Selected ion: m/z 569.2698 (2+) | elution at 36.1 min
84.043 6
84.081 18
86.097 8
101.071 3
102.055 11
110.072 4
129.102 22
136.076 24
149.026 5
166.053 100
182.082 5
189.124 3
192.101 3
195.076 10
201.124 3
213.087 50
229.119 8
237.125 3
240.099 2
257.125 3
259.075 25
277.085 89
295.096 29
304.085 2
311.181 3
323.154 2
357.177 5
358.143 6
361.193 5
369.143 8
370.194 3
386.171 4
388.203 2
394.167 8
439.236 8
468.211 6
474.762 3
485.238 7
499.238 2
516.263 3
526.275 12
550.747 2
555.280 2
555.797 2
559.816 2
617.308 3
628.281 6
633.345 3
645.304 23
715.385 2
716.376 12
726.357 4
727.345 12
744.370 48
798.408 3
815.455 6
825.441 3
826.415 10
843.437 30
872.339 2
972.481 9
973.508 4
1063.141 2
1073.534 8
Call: KMQQEVVEM[Oxidation] - 99%
Modified residues: oxidation on M9 | Precursor error: +3.9 ppm | Bond coverage: 6 of 8 | Stretches of unproven order: K1-Q3
Fragment assignments: 166.05 is y1 +M[Oxidation], 295.10 is y2 +E, 394.17 is y3 +V, 388.20 is b3 +KMQ, 516.26 is b4 +Q, 645.30 is b5 +E, 323.15 is b5^2+, 744.37 is b6 +V, 843.44 is b7 +V, 972.48 is b8 +E, 277.09 is y2-H2O, 370.19 is b3-H2O, 499.24 is b4-NH3, 628.28 is b5-NH3, 726.36 is b6-H2O, 727.35 is b6-NH3, 825.44 is b7-H2O, 826.42 is b7-NH3, 617.31 is a5, 716.38 is a6, 201.12 is internal EV-CO, 229.12 is internal EV, 257.13 is internal QQ, 357.18 is internal QEV, 485.24 is internal QQEV, 84.04 is immonium E-H2O, 84.08 is immonium K-NH3, 101.07 is immonium Q, 102.06 is immonium E

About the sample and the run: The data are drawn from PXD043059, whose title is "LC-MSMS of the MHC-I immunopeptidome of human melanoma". organism=Homo sapiens. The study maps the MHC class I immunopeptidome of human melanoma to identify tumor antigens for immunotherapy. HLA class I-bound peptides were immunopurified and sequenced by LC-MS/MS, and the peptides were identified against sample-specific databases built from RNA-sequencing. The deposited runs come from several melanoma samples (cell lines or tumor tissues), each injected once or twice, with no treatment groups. Recorded for this sample: extract: MHC class I immunoprecipitated peptides. Which protease was used? None; the peptides were measured undigested. Instrument of acquisition: orbitrap.